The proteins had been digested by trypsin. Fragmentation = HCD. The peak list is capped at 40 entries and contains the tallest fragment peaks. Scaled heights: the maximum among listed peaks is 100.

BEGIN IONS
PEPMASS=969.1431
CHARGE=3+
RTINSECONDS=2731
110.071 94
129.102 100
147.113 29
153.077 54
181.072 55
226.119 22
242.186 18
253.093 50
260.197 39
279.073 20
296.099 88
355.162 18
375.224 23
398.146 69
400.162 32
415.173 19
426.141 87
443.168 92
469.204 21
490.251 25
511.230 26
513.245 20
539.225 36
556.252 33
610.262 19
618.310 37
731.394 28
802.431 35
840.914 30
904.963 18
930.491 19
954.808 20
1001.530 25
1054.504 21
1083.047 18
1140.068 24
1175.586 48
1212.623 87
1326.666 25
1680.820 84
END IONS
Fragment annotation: 147.113: y1 +K, 260.197: y2 +L, 375.224: y3 +D, 490.251: y4 +D, 618.310: y5 +Q, 731.394: y6 +I, 802.431: y7 +A, 930.491: y8 +Q, 1001.530: y9 +A, 1212.623: y11 +PN, 1326.666: y12 +N, 1680.820: y15 +PQE, 840.914: y15^2, 904.963: y16^2 +K, 1083.047: y20^2, 1140.068: y21^2 +N, 1175.586: y22^2 +A, 181.072: b1 +[+43.0058]-H, 296.099: b2 +D, 443.168: b3 +F, 556.252: b4 +I, 129.102: y1-H2O, 242.186: y2-H2O, 153.077: a1, 415.173: a3, 226.119: int. PQ, 355.162: int. PQE, 469.204: int. PQEN, 110.071: imm H
Peptide call: [+43.0058]-HDFIANGGELKPQENPNAQAIQDDLK
ID confidence: 0.90
Mods: carbamylation on the N-terminus
Calculated monoisotopic mass: 2904.4002 Da
Precursor mass error: +2.5 ppm
Explained intensity: 75%
Bond coverage: 19 of 25
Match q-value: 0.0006
Neutral mass: 2904.407 Da